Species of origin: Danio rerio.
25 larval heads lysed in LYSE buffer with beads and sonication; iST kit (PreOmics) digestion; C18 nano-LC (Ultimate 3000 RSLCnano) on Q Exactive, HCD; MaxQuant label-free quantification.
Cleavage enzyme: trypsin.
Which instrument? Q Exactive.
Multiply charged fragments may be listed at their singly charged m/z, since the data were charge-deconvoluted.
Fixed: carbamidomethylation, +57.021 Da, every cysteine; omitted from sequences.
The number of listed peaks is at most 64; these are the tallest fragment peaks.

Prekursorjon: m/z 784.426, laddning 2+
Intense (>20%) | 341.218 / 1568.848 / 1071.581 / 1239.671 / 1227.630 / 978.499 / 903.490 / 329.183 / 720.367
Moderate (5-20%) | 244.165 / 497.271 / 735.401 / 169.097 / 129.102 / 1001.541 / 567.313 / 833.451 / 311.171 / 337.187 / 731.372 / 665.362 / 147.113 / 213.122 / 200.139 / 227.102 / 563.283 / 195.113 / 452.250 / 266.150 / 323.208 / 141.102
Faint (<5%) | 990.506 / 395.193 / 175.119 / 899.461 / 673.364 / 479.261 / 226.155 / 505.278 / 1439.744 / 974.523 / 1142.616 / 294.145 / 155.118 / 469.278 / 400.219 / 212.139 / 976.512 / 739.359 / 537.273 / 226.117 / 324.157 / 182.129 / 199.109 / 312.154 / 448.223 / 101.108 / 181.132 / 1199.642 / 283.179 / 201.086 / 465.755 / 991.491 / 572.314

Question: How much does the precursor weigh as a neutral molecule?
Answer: By the relation M = (m/z − 1.00728) × 2, M is 1566.837 Da.

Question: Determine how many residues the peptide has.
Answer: 16 residues.

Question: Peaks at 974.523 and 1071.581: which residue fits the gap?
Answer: Gap of 97.058 observed, consistent with residue mass 97.053 for proline (P).

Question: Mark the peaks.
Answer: 147.113 y1, 244.165 y2, 341.218 y3, 567.313 y5, 735.401 y7, 903.490 y9, 452.250 y9²⁺, 974.523 y10, 1071.581 y11, 1142.616 y12, 1239.671 y13, 1439.744 y15, 200.139 b2, 329.183 b3, 497.271 b5, 665.362 b7, 833.451 b9, 465.755 b10²⁺, 1001.541 b11, 1227.630 b13, 129.102 y1-H2O, 226.155 y2-H2O, 323.208 y3-H2O, 182.129 b2-H2O, 311.171 b3-H2O, 312.154 b3-NH3, 479.261 b5-H2O, 101.108 a1, 469.278 a5, 1199.642 a13, 141.102 internal PA-CO, 169.097 internal PA, 195.113 internal PP, 199.109 internal EP-CO, 201.086 internal AE, 227.102 internal EP, 266.150 internal PAP, 324.157 internal PEP, 337.187 internal PAPA, 395.193 internal EPAP, 505.278 internal PAPAPA, 563.283 internal PAPAPE

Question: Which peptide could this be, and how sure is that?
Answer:
1. KAEPAPAPAPAPEPPK [almost certain, 99%]

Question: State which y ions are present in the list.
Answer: y1, y2, y3, y5, y7, y9, y10, y11, y12, y13 and y15.

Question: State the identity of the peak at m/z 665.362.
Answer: That's b7 at m/z 665.362, in other words the first 7 residues (KAEPAPA), charge 1+.

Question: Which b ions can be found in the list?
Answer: b2, b3, b5, b7, b9, b10, b11 and b13.

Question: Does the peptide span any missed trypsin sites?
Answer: 1, located after K1.